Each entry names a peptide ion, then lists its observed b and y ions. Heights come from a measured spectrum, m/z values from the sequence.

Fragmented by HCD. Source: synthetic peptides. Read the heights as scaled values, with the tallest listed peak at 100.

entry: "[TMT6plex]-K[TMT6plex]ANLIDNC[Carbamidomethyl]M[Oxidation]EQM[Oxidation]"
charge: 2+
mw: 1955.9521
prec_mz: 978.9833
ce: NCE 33
peaks:
- [166.053, 22, "y1"]
- [294.112, 24, "y2"]
- [423.154, 3, "y3"]
- [557.355, 100, "b6(2+)"]
- [570.190, 7, "y4"]
- [587.428, 30, "b1"]
- [614.377, 25, "b7(2+)"]
- [658.465, 14, "b2"]
- [694.392, 53, "b8(2+)"]
- [730.220, 5, "y5"]
- [767.910, 22, "b9(2+)"]
- [772.508, 28, "b3"]
- [832.431, 43, "b10(2+)"]
- [844.263, 3, "y6"]
- [885.592, 38, "b4"]
- [896.460, 31, "b11(2+)"]
- [998.676, 38, "b5"]
- [1113.703, 50, "b6"]
- [1227.746, 23, "b7"]
- [1387.777, 10, "b8"]
- [1534.812, 3, "b9"]

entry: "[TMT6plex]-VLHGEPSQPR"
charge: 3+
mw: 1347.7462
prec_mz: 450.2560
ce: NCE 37
peaks:
- [175.119, 8, "y1"]
- [272.172, 13, "y2"]
- [290.194, 66, "b3(2+)"]
- [292.661, 11, "y5(2+)"]
- [318.705, 33, "b4(2+)"]
- [329.239, 39, "b1"]
- [383.226, 10, "b5(2+)"]
- [400.230, 4, "y3"]
- [431.753, 2, "b6(2+)"]
- [442.323, 100, "b2"]
- [454.223, 2, "y8(2+)"]
- [487.262, 23, "y4"]
- [579.382, 6, "b3"]
- [584.315, 80, "y5"]
- [636.403, 6, "b4"]
- [713.358, 5, "y6"]
- [765.446, 6, "b5"]
- [770.379, 24, "y7"]
- [907.438, 1, "y8"]

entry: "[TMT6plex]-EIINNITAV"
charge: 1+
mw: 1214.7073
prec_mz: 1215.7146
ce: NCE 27
peaks:
- [359.213, 15, "b1"]
- [472.297, 30, "b2"]
- [585.381, 48, "b3"]
- [699.424, 25, "b4"]
- [813.467, 59, "b5"]
- [926.551, 100, "b6"]
- [1027.599, 55, "b7"]
- [1098.636, 44, "b8"]

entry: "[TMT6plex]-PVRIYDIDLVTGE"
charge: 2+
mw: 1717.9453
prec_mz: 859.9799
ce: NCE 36
peaks:
- [148.060, 9, "y1"]
- [205.082, 11, "y2"]
- [306.130, 8, "y3"]
- [426.291, 1, "b2"]
- [487.287, 24, "b6(2+)"]
- [543.829, 3, "b7(2+)"]
- [582.393, 1, "b3"]
- [601.343, 100, "b8(2+)"]
- [657.885, 33, "b9(2+)"]
- [707.419, 12, "b10(2+)"]
- [757.943, 3, "b11(2+)"]
- [786.453, 1, "b12(2+)"]
- [973.567, 7, "b6"]
- [1201.678, 14, "b8"]
- [1314.762, 5, "b9"]
- [1413.830, 1, "b10"]

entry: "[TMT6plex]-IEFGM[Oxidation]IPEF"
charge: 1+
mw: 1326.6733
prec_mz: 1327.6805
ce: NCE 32
peaks:
- [343.254, 18, "b1"]
- [392.182, 15, "y3"]
- [472.297, 43, "b2"]
- [505.266, 3, "y4"]
- [619.365, 26, "b3"]
- [676.387, 51, "b4"]
- [823.422, 100, "b5"]
- [936.506, 46, "b6"]
- [1162.602, 4, "b8"]

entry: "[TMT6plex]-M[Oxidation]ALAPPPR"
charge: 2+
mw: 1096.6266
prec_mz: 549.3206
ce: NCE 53
peaks:
- [175.119, 100, "y1"]
- [272.172, 20, "y2"]
- [369.224, 32, "y3"]
- [377.206, 11, "b1"]
- [448.243, 22, "b2"]
- [466.277, 62, "y4"]
- [537.314, 13, "y5"]
- [561.327, 15, "b3"]
- [632.364, 15, "b4"]
- [650.398, 8, "y6"]
- [721.436, 21, "y7"]

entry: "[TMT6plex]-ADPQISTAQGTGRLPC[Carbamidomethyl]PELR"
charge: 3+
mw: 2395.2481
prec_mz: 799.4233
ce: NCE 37
peaks:
- [175.119, 27, "y1"]
- [288.203, 43, "y2"]
- [301.207, 12, "b1"]
- [386.195, 1, "y6(2+)"]
- [416.234, 100, "b2"]
- [417.246, 15, "y3"]
- [513.287, 2, "b3"]
- [514.298, 7, "y4"]
- [599.822, 1, "y10(2+)"]
- [628.332, 2, "y11(2+)"]
- [641.346, 23, "b4"]
- [674.329, 1, "y5"]
- [727.880, 2, "y13(2+)"]
- [754.430, 7, "b5"]
- [756.902, 7, "b13(2+)"]
- [771.382, 16, "y6"]
- [778.404, 2, "y14(2+)"]
- [813.444, 3, "b14(2+)"]
- [821.920, 4, "y15(2+)"]
- [841.462, 4, "b6"]
- [878.462, 3, "y16(2+)"]
- [884.466, 7, "y7"]
- [941.986, 4, "b16(2+)"]
- [942.509, 7, "b7"]
- [991.018, 70, "y18(2+)"]
- [1013.547, 3, "b8"]
- [1048.531, 1, "y19(2+)"]
- [1055.033, 9, "b18(2+)"]
- [1097.588, 4, "y9"]
- [1111.575, 3, "b19(2+)"]
- [1141.605, 1, "b9"]

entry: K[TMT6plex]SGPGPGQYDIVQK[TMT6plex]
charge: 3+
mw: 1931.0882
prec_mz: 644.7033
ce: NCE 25
peaks:
- [302.205, 8, "y3(2+)"]
- [376.276, 42, "y1"]
- [377.226, 4, "b6(2+)"]
- [405.737, 8, "b7(2+)"]
- [445.297, 17, "b2"]
- [469.766, 46, "b8(2+)"]
- [497.792, 4, "y6(2+)"]
- [502.319, 25, "b3"]
- [504.334, 96, "y2"]
- [551.298, 54, "b9(2+)"]
- [603.403, 100, "y3"]
- [608.812, 54, "b10(2+)"]
- [638.859, 33, "y9(2+)"]
- [656.393, 50, "b5"]
- [665.354, 71, "b11(2+)"]
- [714.888, 42, "b12(2+)"]
- [715.896, 21, "y11(2+)"]
- [744.406, 8, "y12(2+)"]
- [778.917, 8, "b13(2+)"]
- [810.467, 8, "b7"]
- [831.514, 50, "y5"]
- [938.526, 17, "b8"]
- [994.577, 42, "y6"]
- [1122.636, 4, "y7"]
- [1179.657, 4, "y8"]
- [1216.616, 4, "b10"]

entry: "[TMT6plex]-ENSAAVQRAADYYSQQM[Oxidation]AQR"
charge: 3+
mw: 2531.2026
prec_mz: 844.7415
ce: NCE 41
peaks:
- [175.119, 36, "y1"]
- [303.178, 8, "y2"]
- [359.213, 22, "b1"]
- [374.215, 11, "y3"]
- [473.256, 11, "b2"]
- [543.299, 11, "b8(2+)"]
- [560.288, 14, "b3"]
- [578.817, 5, "b9(2+)"]
- [631.325, 36, "b4"]
- [671.849, 100, "b11(2+)"]
- [702.362, 64, "b5"]
- [753.381, 27, "b12(2+)"]
- [801.430, 31, "b6"]
- [834.913, 22, "b13(2+)"]
- [878.429, 9, "b14(2+)"]
- [929.489, 13, "b7"]
- [942.458, 18, "b15(2+)"]
- [1006.487, 7, "b16(2+)"]

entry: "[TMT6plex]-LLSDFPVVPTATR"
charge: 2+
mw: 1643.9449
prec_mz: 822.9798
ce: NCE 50
peaks:
- [175.119, 46, "y1"]
- [276.167, 7, "y2"]
- [343.254, 78, "b1"]
- [347.204, 7, "y3"]
- [448.251, 3, "y4"]
- [456.338, 22, "b2"]
- [543.370, 10, "b3"]
- [545.304, 16, "y5"]
- [644.373, 3, "y6"]
- [658.397, 100, "b4"]
- [743.441, 1, "y7"]
- [805.466, 20, "b5"]
- [840.494, 5, "y8"]
- [902.518, 3, "b6"]
- [987.562, 5, "y9"]

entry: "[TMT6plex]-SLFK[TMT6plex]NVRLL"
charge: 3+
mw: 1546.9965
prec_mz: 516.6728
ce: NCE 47
peaks:
- [132.102, 11, "y1"]
- [245.186, 10, "y2"]
- [317.202, 70, "b1"]
- [401.287, 14, "y3"]
- [430.286, 86, "b2"]
- [467.810, 100, "b4(2+)"]
- [486.332, 3, "y6(2+)"]
- [500.355, 13, "y4"]
- [524.831, 88, "b5(2+)"]
- [559.866, 14, "y7(2+)"]
- [574.366, 29, "b6(2+)"]
- [577.355, 36, "b3"]
- [614.398, 14, "y5"]
- [616.408, 8, "y8(2+)"]

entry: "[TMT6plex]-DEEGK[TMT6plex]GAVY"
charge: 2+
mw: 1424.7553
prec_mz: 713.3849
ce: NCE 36
peaks:
- [182.081, 2, "y1"]
- [281.150, 1, "y2"]
- [345.197, 30, "b1"]
- [474.240, 18, "b2"]
- [509.284, 16, "b5(2+)"]
- [537.795, 26, "b6(2+)"]
- [573.314, 100, "b7(2+)"]
- [603.282, 30, "b3"]
- [622.848, 63, "b8(2+)"]
- [660.304, 10, "b4"]
- [766.466, 5, "y5"]
- [823.488, 27, "y6"]
- [952.530, 15, "y7"]
- [1074.583, 2, "b6"]
- [1081.573, 20, "y8"]
- [1145.620, 2, "b7"]